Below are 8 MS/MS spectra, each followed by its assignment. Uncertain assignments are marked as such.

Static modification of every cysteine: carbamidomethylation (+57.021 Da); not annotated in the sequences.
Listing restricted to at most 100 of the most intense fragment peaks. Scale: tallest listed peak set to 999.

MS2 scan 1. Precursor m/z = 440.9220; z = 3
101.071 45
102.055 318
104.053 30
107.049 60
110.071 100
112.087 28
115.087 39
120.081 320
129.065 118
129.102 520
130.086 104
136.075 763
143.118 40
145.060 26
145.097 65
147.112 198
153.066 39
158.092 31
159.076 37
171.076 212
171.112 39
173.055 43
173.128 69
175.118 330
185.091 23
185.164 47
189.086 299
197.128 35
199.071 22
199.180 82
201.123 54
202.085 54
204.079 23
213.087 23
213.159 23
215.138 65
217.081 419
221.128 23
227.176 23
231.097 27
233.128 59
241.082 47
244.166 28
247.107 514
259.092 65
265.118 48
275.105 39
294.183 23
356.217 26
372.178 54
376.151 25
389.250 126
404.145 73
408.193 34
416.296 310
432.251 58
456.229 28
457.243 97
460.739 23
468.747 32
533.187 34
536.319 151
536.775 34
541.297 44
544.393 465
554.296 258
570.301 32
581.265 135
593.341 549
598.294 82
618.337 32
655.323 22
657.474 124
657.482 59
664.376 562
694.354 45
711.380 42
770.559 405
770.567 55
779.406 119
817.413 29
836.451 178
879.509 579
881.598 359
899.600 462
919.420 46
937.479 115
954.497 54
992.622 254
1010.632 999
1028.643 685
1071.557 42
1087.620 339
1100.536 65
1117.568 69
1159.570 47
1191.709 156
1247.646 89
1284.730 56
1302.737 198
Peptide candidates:
1) EYEELIKLKR | 99%
Formula: C60H101N15O18; Backbone bonds with an ion: 8 of 9; Species: Homo sapiens; Observed mass: 1319.744 Da
Fragment matches: 102.055 [a(1)+]; 112.087 [R-NH3 immonium]; 136.075 [Y immonium]; 158.092 [y(1)-NH3+]; 175.118 [y(1)+]; 265.118 [a(2)+]; 275.105 [b(2)-H2O+]; 356.217 [ELI internal]; 372.178 [EEL internal]; 404.145 [b(3)-H2O+]; 416.296 [y(3)+]; 533.187 [b(4)-H2O+]; 544.393 [y(4)+]; 657.474 [y(5)+]; 770.559 [y(6)+]; 881.598 [y(7)-H2O+]; 899.600 [y(7)+]; 1010.632 [y(8)-H2O+]; 1028.643 [y(8)+]; 1191.709 [y(9)+]

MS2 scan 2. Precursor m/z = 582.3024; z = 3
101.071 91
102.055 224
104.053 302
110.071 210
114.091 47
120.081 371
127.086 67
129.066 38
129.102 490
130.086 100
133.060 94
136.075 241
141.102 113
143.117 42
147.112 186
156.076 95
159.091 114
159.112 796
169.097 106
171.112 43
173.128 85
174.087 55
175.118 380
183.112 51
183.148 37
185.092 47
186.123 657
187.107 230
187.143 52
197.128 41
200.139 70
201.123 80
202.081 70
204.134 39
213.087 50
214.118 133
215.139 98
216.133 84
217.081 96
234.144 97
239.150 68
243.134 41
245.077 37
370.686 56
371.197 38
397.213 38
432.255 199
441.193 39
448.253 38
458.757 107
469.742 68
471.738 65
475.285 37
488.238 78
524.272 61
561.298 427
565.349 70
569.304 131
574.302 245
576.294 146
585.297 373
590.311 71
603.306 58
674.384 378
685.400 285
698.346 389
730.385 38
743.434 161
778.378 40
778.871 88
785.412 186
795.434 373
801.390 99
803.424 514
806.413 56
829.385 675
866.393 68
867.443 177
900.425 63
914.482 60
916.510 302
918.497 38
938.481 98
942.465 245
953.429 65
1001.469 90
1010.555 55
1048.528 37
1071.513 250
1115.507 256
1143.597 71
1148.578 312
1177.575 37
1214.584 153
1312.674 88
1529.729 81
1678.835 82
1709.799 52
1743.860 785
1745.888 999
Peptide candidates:
1) VRPSEEMLELEKER | 99%
Formula: C73H125N21O26S; Backbone bonds with an ion: 8 of 13; Species: Homo sapiens; Observed mass: 1743.885 Da
Fragment matches: 102.055 [E immonium]; 104.053 [M immonium]; 120.081 [b(2)-NH3++]; 175.118 [y(1)+]; 239.150 [b(2)-NH3+]; 432.255 [y(3)+]; 458.757 [y(7)++]; 471.738 [b(8)++]; 524.272 [y(8)++]; 561.298 [y(4)+]; 569.304 [b(5)+]; 576.294 [precursor-H2O+++]; 674.384 [y(5)+]; 698.346 [b(6)+]; 785.412 [y(6)-H2O+]; 801.390 [a(7)+]; 803.424 [y(6)+]; 829.385 [b(7)+]; 916.510 [y(7)+]; 942.465 [b(8)+]; 1071.513 [b(9)+]

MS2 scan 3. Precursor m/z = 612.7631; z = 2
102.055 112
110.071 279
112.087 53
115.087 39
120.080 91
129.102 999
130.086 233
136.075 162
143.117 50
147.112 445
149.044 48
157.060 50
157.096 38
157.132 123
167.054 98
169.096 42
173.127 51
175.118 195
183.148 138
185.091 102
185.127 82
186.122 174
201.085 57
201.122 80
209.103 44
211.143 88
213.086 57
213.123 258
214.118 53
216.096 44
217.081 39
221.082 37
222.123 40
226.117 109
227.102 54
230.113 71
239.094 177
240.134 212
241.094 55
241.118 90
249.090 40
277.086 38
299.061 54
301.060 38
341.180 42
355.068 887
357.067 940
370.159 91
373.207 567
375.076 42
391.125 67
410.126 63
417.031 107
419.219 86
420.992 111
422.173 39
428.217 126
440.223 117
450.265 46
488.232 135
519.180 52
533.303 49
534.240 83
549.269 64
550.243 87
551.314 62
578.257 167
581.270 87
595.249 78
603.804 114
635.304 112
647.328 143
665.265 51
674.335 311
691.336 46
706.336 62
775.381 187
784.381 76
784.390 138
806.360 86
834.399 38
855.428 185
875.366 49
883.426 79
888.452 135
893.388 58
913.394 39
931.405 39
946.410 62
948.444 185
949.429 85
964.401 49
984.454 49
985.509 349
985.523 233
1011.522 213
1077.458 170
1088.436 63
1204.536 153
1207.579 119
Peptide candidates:
1) M(ox)ENQAFDPEK | 99%
Formula: C51H77N13O20S; Backbone bonds with an ion: 7 of 9; Species: Homo sapiens; Observed mass: 1223.512 Da
Fragment matches: 102.055 [E immonium]; 120.080 [F immonium]; 129.102 [y(1)-H2O+]; 130.086 [y(1)-NH3+]; 147.112 [y(1)+]; 213.086 [b(2)-CH4SO+]; 249.090 [a(2)+]; 277.086 [b(2)+]; 373.207 [y(3)+]; 391.125 [b(3)+]; 488.232 [y(4)+]; 519.180 [b(4)+]; 635.304 [y(5)+]; 706.336 [y(6)+]; 834.399 [y(7)+]; 931.405 [y(8)-NH3+]; 948.444 [y(8)+]

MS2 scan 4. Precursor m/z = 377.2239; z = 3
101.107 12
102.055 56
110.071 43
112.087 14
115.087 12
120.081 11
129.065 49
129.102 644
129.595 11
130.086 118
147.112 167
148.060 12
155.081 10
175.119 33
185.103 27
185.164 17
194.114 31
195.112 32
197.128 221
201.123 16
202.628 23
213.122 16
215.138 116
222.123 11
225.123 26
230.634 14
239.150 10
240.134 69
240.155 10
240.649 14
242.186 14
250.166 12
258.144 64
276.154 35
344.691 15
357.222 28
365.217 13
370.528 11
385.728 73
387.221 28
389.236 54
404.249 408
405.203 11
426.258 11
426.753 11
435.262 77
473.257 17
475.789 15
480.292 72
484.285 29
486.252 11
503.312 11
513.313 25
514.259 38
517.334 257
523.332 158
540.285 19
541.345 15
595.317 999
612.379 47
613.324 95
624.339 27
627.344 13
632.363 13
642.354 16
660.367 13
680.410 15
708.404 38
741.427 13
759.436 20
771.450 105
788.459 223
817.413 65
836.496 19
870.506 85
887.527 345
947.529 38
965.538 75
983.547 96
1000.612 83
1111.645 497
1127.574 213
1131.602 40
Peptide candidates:
1) EIVRDIKEK | 99%
Formula: C49H88N14O16; Backbone bonds with an ion: 8 of 8; Observed mass: 1128.650 Da
Fragment matches: 101.107 [K immonium]; 102.055 [a(1)+]; 112.087 [R-NH3 immonium]; 129.102 [y(1)-H2O+]; 130.086 [y(1)-NH3+]; 147.112 [y(1)+]; 194.114 [y(3)-NH3++]; 202.628 [y(3)++]; 215.138 [a(2)+]; 225.123 [b(2)-H2O+]; 240.649 [b(4)-H2O++]; 242.186 [IK internal]; 250.166 [y(4)-H2O++]; 258.144 [y(2)-H2O+]; 276.154 [y(2)+]; 385.728 [y(6)-H2O++]; 387.221 [y(3)-NH3+]; 404.249 [y(3)+]; 435.262 [y(7)-H2O++]; 480.292 [b(4)-H2O+]; 484.285 [IVRD internal]; 486.252 [DIKE internal]; 513.313 [RDIK internal]; 517.334 [y(4)+]; 595.317 [b(5)-H2O+]; 613.324 [b(5)+]; 632.363 [y(5)+]; 708.404 [b(6)-H2O+]; 788.459 [y(6)+]; 836.496 [b(7)-H2O+]; 870.506 [y(7)-NH3+]; 887.527 [y(7)+]; 965.538 [b(8)-H2O+]; 983.547 [b(8)+]; 1000.612 [y(8)+]

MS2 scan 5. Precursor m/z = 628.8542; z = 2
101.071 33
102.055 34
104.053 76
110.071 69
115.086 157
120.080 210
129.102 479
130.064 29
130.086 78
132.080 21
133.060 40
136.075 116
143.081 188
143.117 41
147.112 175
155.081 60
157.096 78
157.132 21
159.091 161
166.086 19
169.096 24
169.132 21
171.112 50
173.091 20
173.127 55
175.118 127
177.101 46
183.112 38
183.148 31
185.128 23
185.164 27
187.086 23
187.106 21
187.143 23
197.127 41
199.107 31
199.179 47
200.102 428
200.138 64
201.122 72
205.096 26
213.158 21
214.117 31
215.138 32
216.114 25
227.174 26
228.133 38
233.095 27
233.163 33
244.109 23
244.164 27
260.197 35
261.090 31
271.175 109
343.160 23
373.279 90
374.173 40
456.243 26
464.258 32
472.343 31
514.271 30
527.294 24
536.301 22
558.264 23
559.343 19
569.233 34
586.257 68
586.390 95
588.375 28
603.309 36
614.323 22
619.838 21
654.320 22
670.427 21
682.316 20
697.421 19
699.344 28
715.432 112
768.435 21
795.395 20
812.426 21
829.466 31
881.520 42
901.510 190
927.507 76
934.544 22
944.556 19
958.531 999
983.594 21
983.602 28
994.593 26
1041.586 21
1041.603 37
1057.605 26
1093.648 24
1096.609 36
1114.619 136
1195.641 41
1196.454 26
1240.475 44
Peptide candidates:
1) AAGVGWENVLLK | 99%
Formula: C58H93N15O16; Backbone bonds with an ion: 10 of 11; Species: Homo sapiens; Observed mass: 1255.694 Da
Fragment matches: 102.055 [E immonium]; 115.086 [a(2)+]; 129.102 [y(1)-H2O+]; 130.086 [y(1)-NH3+]; 143.081 [b(2)+]; 147.112 [y(1)+]; 157.096 [GV internal]; 159.091 [W immonium]; 185.164 [VL-CO internal]; 199.179 [LL-CO internal]; 200.102 [b(3)+]; 213.158 [VL internal]; 214.117 [NV internal]; 227.174 [LL internal]; 228.133 [AGV internal]; 260.197 [y(2)+]; 343.160 [ENV internal]; 373.279 [y(3)+]; 456.243 [ENVL internal]; 472.343 [y(4)+]; 586.390 [y(5)+]; 697.421 [y(6)-H2O+]; 715.432 [y(6)+]; 901.510 [y(7)+]; 958.531 [y(8)+]; 1057.605 [y(9)+]; 1096.609 [y(10)-H2O+]; 1114.619 [y(10)+]

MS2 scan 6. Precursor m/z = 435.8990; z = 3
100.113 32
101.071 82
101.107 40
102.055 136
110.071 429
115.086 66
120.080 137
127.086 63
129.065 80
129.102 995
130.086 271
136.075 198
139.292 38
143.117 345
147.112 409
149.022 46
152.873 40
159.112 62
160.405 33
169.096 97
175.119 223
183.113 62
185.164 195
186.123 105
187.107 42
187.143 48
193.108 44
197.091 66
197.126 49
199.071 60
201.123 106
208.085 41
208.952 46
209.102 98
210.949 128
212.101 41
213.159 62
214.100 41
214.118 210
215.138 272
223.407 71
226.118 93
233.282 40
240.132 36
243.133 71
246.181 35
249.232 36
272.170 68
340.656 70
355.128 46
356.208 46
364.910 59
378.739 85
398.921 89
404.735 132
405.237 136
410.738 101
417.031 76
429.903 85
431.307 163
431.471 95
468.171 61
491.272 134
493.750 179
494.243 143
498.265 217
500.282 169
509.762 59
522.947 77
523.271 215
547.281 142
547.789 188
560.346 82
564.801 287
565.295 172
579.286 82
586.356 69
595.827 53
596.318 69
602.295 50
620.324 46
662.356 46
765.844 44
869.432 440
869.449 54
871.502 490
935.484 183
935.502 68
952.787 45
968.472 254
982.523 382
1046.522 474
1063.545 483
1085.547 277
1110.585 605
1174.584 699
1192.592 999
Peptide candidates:
1) IEQDM(ox)LEKRK | 99%
Formula: C54H96N16O19S; Backbone bonds with an ion: 7 of 9; Species: Homo sapiens; Observed mass: 1304.675 Da
Fragment matches: 101.071 [Q immonium]; 101.107 [K immonium]; 102.055 [E immonium]; 129.102 [y(1)-H2O+]; 130.086 [y(1)-NH3+]; 147.112 [y(1)+]; 215.138 [a(2)+]; 243.133 [b(2)+]; 378.739 [y(6)-CH4SO++]; 410.738 [y(6)++]; 431.307 [y(3)+]; 523.271 [y(8)-H2O++]; 560.346 [y(4)+]; 935.502 [y(7)+]; 1046.522 [y(8)-NH3+]; 1063.545 [y(8)+]; 1174.584 [y(9)-H2O+]; 1192.592 [y(9)+]

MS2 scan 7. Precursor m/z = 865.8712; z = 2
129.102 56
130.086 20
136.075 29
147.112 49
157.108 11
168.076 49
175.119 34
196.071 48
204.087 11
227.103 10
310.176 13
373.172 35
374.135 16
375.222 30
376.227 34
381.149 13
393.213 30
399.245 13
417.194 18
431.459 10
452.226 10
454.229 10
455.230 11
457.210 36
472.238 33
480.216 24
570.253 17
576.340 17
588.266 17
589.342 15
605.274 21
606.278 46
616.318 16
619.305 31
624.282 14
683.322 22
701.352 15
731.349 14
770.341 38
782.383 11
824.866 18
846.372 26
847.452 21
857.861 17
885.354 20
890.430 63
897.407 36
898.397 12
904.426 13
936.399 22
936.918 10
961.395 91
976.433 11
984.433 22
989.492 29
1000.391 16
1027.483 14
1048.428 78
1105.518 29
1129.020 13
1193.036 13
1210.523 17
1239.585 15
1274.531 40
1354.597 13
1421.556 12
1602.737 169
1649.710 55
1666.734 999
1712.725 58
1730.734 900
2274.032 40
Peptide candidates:
1) RNM(ox)VVDDDSPEM(ox)YK | 90%
Formula: C70H111N19O28S2; Backbone bonds with an ion: 8 of 13; Species: Homo sapiens; Observed mass: 1729.728 Da
Fragment matches: 129.102 [y(1)-H2O+]; 130.086 [y(1)-NH3+]; 136.075 [Y immonium]; 147.112 [y(1)+]; 310.176 [y(2)+]; 393.213 [y(3)-CH4SO+]; 457.210 [y(3)+]; 616.318 [b(5)+]; 619.305 [y(5)-CH4SO+]; 731.349 [b(6)+]; 770.341 [y(6)+]; 846.372 [b(7)+]; 885.354 [y(7)+]; 897.407 [b(8)-CH4SO+]; 961.395 [b(8)+]; 984.433 [b(9)-CH4SO+]; 1000.391 [y(8)+]; 1048.428 [b(9)+]; 1210.523 [b(11)-CH4SO+]; 1274.531 [b(11)+]; 1421.556 [b(12)+]; 1730.734 [precursor+]

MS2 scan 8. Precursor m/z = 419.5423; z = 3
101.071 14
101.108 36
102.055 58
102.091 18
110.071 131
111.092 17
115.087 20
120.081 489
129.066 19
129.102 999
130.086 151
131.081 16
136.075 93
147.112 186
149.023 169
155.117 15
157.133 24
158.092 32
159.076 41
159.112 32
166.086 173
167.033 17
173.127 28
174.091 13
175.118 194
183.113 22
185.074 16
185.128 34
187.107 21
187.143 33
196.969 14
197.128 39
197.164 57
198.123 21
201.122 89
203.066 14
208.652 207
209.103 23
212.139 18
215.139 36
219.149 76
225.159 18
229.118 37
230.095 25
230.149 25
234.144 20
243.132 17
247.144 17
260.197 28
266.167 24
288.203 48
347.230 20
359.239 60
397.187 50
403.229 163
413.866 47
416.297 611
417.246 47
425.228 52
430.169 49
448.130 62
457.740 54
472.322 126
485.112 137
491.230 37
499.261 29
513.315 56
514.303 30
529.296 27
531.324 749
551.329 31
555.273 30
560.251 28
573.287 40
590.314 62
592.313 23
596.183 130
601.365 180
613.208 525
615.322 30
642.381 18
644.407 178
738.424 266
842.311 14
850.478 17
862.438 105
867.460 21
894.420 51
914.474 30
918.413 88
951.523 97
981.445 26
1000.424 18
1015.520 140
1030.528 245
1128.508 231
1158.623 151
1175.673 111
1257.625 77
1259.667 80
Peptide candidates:
1) KWKM(ox)EFDTR | 80%
2) anything else | 20%
Observed mass: 1255.605 Da
Fragment matches: 101.108 [a(1)+]; 102.055 [E immonium]; 120.081 [F immonium]; 158.092 [b(2)++]; 175.118 [y(1)+]; 413.866 [precursor-NH3+++]; 491.230 [b(7)++]; 573.287 [b(4)-NH3+]; 590.314 [b(4)+]; 981.445 [b(7)+]; 1128.508 [y(8)+]

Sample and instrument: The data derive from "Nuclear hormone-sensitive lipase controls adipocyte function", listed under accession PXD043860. Source organism: Homo sapiens. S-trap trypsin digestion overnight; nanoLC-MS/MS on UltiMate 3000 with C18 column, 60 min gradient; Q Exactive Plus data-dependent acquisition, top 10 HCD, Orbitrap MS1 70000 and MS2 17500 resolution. enzyme=trypsin. Multiply charged fragments may be listed at their singly charged m/z, since the data were charge-deconvoluted.